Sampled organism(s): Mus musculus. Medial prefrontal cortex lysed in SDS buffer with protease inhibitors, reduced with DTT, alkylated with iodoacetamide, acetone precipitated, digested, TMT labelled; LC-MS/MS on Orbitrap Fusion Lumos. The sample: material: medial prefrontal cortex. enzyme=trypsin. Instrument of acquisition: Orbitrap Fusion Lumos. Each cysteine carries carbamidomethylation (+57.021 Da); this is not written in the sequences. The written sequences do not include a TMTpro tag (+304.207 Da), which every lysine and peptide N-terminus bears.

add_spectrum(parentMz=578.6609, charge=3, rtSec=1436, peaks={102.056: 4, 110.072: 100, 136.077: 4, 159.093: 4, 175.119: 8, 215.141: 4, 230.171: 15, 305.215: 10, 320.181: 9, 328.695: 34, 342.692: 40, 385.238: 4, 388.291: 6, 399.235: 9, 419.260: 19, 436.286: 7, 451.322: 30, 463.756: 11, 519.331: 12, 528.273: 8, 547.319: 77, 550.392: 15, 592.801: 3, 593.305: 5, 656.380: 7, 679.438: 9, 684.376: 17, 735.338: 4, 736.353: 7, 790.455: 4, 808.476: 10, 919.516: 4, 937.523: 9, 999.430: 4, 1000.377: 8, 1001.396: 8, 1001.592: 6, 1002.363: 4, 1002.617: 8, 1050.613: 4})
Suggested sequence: NQHLEEEVK [99%]
Share of listed intensity explained: 71%; Bond coverage: 8 of 8; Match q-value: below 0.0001; From protein: Serine/threonine-protein kinase MRCK alpha (Cdc42bpa, Q3UU96); Position in protein: 797-805; Order taken from the database: none
Assignments:
imm(E)	102.056
imm(H)	110.072
tag ion	305.215
b3^2+	342.692
b4^2+	399.235
b1	419.260
y1	451.322
b5^2+	463.756
b6^2+	528.273
b2	547.319
y2	550.392
b7^2+	592.801
b7^2+ isotope	593.305
a3	656.380
y3	679.438
b3	684.376
y4	808.476
y5-H2O	919.516
y5	937.523
y6	1050.613